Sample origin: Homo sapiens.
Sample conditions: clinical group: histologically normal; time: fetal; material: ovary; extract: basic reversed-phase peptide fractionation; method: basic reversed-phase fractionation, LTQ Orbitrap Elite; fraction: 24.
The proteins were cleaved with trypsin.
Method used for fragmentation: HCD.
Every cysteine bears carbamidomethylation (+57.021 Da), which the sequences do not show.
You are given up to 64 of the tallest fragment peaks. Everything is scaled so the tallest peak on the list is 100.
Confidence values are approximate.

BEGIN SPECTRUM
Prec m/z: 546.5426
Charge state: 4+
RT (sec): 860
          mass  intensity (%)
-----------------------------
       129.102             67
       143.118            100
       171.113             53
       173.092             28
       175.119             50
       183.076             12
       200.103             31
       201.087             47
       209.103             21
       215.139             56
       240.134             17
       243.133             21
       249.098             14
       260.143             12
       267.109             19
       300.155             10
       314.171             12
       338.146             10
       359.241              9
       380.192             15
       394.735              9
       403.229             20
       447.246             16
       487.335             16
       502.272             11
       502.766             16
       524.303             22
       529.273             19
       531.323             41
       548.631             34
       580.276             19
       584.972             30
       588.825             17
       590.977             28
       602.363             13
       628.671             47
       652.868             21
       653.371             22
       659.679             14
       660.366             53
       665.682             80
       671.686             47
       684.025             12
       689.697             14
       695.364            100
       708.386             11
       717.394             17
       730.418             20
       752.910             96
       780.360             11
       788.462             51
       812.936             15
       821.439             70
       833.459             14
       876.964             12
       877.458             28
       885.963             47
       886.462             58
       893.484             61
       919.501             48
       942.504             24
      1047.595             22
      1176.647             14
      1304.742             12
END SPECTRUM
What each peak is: y1 = 175.12 | y3 = 403.23 | y4 = 531.32 | y5 = 660.37 | y6 = 788.46 | y6++ = 394.74 | y7 = 919.50 | y8 = 1047.60 | y8++ = 524.30 | y9 = 1176.65 | y9++ = 588.83 | y10 = 1304.74 | y10++ = 652.87 | y11++ = 717.39 | y12++ = 752.91 | y12+++ = 502.27 | y13++ = 821.44 | y14++ = 885.96 | y14+++ = 590.98 | y15++ = 942.50 | y15+++ = 628.67 | y16+++ = 671.69 | y17+++ = 695.36 | b2 = 171.11 | b3 = 300.16 | y11-H2O++ = 708.39 | y14-H2O++ = 876.96 | a2 = 143.12 | internal AE-CO = 173.09 | internal AE-H2O = 183.08 | internal AE = 201.09 | internal HA = 209.10 | internal EI-CO = 215.14 | internal EI = 243.13 | internal EH-H2O = 249.10 | internal KM = 260.14 | internal EH = 267.11 | internal AEI = 314.17 | internal EHA = 338.15 | internal IEH = 380.19 | y10++ M+1 = 653.37 | y14++ M+1 = 886.46
Ranking: {"VAEIEHAEKEKMKEKVER": 0.99}
Mods: none | Calculated mass: 2182.1416 Da | Precursor mass error: -0.1 ppm | From protein: T-complex protein 1 subunit beta (CCT2, P78371) | Organism: Homo sapiens